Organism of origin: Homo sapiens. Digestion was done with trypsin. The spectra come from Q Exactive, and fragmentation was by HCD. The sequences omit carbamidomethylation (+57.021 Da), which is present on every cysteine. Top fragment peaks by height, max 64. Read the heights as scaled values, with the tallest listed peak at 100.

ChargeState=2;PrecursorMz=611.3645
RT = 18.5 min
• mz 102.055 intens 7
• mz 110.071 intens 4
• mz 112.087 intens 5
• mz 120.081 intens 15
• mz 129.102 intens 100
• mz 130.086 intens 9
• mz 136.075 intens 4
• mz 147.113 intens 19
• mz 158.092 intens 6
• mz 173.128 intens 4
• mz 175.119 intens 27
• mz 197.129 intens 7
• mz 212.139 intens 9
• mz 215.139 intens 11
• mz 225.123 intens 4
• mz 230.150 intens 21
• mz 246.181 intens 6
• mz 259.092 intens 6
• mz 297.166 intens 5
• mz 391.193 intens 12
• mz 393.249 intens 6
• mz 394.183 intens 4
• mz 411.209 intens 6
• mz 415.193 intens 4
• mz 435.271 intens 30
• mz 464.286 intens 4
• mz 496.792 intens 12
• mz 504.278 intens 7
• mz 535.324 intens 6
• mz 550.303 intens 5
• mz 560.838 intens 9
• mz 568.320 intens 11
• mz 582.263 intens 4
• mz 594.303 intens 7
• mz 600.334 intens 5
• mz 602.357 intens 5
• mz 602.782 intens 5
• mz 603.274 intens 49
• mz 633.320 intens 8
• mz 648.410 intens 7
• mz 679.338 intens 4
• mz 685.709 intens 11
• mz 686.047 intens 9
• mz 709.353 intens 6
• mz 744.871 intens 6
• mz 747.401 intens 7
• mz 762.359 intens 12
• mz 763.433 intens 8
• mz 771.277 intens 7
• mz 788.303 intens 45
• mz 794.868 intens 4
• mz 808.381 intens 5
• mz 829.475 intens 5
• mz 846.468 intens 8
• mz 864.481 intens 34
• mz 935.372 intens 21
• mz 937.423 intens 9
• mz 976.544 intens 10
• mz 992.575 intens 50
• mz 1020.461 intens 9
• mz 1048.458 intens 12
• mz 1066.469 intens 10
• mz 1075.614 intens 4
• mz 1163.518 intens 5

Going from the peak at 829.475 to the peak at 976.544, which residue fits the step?
The gap is 147.069, which matches phenylalanine (F), residue mass 147.068.

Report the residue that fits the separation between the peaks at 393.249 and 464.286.
The gap comes to 71.037. The residue that fits is alanine (A), residue mass 71.037.

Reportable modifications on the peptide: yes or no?
No reportable modification.

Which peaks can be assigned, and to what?
immonium F (120.081) | y1-H2O (129.102) | y1-NH3 (130.086) | y1 (147.113) | b2-H2O (212.139) | b2 (230.150) | y2 (246.181) | y3 (393.249) | y4 (464.286) | y9²⁺ (496.792) | y5 (535.324) | y10²⁺ (560.838) | precursor-H2O²⁺ (602.357) | y6 (648.410) | y7 (763.433) | b8 (829.475) | y8-H2O (846.468) | y8 (864.481) | b9 (976.544) | y9 (992.575) | b10 (1075.614)

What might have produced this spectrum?
* TKKTDIAAFVK - 99%

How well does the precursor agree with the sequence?
Calculated m/z 611.3637 implies an error of +1.3 ppm.

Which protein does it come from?
Dual specificity mitogen-activated protein kinase kinase 3 (MAP2K3, P46734), residues 330 to 340.

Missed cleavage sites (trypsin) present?
The chain stayed uncut after K2 and K3, which makes 2.